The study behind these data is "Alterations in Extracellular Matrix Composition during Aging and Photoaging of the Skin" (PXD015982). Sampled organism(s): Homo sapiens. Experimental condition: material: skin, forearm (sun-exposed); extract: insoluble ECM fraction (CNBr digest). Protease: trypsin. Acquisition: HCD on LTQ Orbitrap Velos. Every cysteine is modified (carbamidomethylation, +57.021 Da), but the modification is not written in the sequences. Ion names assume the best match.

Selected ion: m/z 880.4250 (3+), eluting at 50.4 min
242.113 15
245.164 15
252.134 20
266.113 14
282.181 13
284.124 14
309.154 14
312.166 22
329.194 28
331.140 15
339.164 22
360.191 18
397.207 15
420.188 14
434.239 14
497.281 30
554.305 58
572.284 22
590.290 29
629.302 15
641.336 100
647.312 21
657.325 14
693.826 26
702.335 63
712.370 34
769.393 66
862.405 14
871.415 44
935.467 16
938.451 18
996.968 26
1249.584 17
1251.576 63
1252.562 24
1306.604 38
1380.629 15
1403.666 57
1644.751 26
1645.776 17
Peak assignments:
  329.19 y3
  497.28 y5
  554.31 y6
  641.34 y7
  712.37 y8
  769.39 y9
  935.47 y11
  1249.58 y14
  1306.60 y15
  1403.67 y16
  702.34 y16(2+)
  1644.75 y19
  871.42 y20(2+)
  996.97 y23(2+)
  590.29 b6
  647.31 b7
  312.17 y3-NH3
  693.83 y16-NH3(2+)
  862.41 y20-H2O(2+)
  331.14 b4-H2O
  572.28 b6-H2O
  629.30 b7-H2O
  242.11 int(PGS)
  252.13 int(GPP)
  266.11 int(PGE-H2O)
  284.12 int(PGE)
  309.15 int(GPPG)
  339.16 int(PPGS)
Leading candidate: GFSGLQGPPGPPGSPGEQGPS(-18.01)GASGPAGPR
Reliability: speculative, 20%
Alternatives: GFSGLQGPPGPPGSPGE(-18.01)QGPSGASGPAGPR - speculative, 15%
Measured neutral mass: 2638.253 Da